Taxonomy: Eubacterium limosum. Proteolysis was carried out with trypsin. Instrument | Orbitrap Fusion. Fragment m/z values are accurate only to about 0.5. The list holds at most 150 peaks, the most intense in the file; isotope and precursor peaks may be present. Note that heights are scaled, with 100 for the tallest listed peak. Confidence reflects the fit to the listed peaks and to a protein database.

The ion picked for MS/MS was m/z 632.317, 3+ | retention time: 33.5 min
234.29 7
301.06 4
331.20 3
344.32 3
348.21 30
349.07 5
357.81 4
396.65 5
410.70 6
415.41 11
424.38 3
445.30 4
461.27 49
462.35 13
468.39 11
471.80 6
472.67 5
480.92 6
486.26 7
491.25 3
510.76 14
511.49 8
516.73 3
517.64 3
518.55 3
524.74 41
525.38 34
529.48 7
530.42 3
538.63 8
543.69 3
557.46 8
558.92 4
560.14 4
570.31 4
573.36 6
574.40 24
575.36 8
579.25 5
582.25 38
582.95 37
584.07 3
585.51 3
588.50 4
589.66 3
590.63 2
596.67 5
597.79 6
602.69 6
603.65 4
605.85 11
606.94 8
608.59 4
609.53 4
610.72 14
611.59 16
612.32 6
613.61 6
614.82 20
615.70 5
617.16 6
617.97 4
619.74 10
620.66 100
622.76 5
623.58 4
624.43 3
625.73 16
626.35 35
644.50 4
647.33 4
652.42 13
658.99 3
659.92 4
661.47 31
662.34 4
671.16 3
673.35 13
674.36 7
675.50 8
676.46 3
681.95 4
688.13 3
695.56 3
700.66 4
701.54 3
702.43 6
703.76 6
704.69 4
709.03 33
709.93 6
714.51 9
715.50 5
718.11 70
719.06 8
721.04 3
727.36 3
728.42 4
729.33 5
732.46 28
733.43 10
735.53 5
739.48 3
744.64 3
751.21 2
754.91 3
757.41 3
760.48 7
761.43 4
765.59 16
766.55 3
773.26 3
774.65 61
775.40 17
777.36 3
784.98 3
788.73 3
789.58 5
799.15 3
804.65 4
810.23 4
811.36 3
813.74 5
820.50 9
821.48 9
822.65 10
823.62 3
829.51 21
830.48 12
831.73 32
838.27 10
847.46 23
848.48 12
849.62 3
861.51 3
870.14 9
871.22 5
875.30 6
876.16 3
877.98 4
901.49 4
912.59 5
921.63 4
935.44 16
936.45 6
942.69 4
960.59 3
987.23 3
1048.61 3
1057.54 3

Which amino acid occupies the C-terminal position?
Lysine (K)

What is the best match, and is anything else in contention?
YHC[+57.0215]VLFDLDGTLLNSK, very strong, 99%

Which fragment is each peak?
718.11 = y13^2 or b12^2, 774.65 = b13^2, 461.27 = y4, 524.74 = b8^2, 582.25 = b9^2, 626.35 = precursor-H2O^3, 709.03 = b12-H2O^2 or y13-H2O^2, 831.73 = b14^2, 661.47 = b11^2, 348.21 = y3, 732.46 = y7, 574.40 = y5, 847.46 = y8, 829.51 = y8-H2O, 765.59 = b13-H2O^2, 935.44 = b7, 610.72 = b10^2, 673.35 = b5, 462.35 = y4 isotope, 652.42 = b11-H2O^2, 830.48 = y8-H2O isotope, 848.48 = y8 isotope, 468.39 = b7^2, 415.41 = y8-H2O^2, 822.65 = b14-H2O^2, 733.43 = y7 isotope, 820.50 = b6, 714.51 = y7-H2O, 675.50 = y6, 538.63 = y10^2, 575.36 = y5 isotope, 674.36 = b5 isotope, 936.45 = b7 isotope, 715.50 = y7-H2O isotope, 301.06 = b2, 1048.61 = b8, 960.59 = y9, 676.46 = y6 isotope

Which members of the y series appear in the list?
y3, y4, y5, y6, y7, y8, y9 and y10.

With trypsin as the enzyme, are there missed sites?
Count: 0.